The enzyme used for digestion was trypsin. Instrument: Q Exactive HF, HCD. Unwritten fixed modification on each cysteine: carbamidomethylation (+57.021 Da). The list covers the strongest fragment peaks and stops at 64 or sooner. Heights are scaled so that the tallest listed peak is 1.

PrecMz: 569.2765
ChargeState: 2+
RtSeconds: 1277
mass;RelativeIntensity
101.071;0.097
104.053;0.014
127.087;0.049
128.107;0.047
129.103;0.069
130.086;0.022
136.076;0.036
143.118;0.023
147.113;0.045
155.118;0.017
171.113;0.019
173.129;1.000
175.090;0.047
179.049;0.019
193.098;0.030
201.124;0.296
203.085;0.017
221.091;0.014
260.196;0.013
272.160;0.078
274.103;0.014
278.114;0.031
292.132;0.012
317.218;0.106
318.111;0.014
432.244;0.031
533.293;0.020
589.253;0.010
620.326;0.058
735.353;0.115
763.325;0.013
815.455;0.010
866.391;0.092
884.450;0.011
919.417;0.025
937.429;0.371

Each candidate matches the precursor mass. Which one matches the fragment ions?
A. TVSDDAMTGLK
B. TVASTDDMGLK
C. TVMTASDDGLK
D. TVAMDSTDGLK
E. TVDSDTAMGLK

Answer: D, TVAMDSTDGLK. Counting the matched b and y ions gives 6 for A, 7 for B, 6 for C, 11 for D and 5 for E.

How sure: 99%
Fragment assignments:
* 147.113 = y(1)
* 260.196 = y(2)
* 317.218 = y(3)
* 432.244 = y(4)
* 533.293 = y(5)
* 620.326 = y(6)
* 735.353 = y(7)
* 866.391 = y(8)
* 937.429 = y(9)
* 201.124 = b(2)
* 272.160 = b(3)
* 129.103 = y(1)-H2O
* 130.086 = y(1)-NH3
* 919.417 = y(9)-H2O
* 173.129 = a(2)
* 143.118 = internal VA-CO
* 171.113 = internal VA
* 175.090 = internal AM-CO
* 203.085 = internal AM
* 274.103 = internal TDG
* 318.111 = internal AMD
* 104.053 = Imm-M